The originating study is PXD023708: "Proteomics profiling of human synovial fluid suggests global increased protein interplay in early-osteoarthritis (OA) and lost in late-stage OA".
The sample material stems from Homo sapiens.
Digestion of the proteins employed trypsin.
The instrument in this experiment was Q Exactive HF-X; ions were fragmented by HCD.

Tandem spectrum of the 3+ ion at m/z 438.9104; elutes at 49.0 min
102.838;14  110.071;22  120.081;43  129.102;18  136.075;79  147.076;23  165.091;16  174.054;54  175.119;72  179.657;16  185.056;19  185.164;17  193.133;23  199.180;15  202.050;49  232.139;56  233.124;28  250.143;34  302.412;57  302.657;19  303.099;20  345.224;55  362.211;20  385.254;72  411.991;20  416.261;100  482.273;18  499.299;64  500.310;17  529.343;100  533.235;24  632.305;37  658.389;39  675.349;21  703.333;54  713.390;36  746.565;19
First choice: KGEW[Dioxidation]VALNPLR, probability 85%; or something else, probability 15%
Mods: dioxidation on W4
Calculated mass: 1313.7092 Da
Explained intensity: 28%
Backbone bonds with an ion: 6 of 10
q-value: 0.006
Neutral mass: 1313.709 Da
Order not shown by the fragments: K1-W4, P9-L10
Explained peaks: [(175.12, "y1"), (385.25, "y3"), (193.13, "y3++"), (499.30, "y4"), (533.24, "b4"), (632.31, "b5"), (703.33, "b6"), (482.27, "y4-NH3"), (675.35, "a6")]